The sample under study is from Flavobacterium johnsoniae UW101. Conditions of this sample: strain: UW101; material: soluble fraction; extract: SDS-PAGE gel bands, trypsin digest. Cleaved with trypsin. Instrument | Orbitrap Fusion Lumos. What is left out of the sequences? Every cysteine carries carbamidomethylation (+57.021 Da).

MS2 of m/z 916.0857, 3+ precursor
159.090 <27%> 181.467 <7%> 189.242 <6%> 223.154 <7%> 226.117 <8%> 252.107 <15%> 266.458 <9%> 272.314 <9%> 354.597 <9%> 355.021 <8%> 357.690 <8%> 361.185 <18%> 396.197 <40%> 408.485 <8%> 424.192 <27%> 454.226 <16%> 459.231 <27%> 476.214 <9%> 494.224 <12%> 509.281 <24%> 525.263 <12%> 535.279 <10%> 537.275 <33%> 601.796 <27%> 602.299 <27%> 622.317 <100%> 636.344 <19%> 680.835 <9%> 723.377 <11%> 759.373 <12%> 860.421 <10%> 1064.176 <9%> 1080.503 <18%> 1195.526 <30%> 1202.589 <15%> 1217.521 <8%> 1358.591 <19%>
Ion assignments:
159.09,W immonium
226.12,PAG internal
252.11,NH internal
396.20,a4+
424.19,b4+
454.23,y4+
459.23,b9++
476.21,PAGYS internal
509.28,a5+
525.26,y5+
535.28,b11-H2O++
537.28,b5+
601.80,b12++
602.30,b12++ isotope
622.32,y6+
636.34,b6+
723.38,b7+
759.37,y7+
1080.50,y10+
1195.53,y11+
1202.59,b12+
1358.59,y12+
Sequence: ATNHIVSHGLGDWYDYGTHPAGYSK - 99%
Mods: none
Elemental formula: C124H172N34O38
Theoretical neutral mass: 2745.2572 Da
Error: -8.0 ppm
Backbone bonds with an ion: 13 of 24
Species: Flavobacterium johnsoniae
Order not fixed by the main ion series: A1-H4, H8-G9, L10-D12, Y16-T18, G22-K25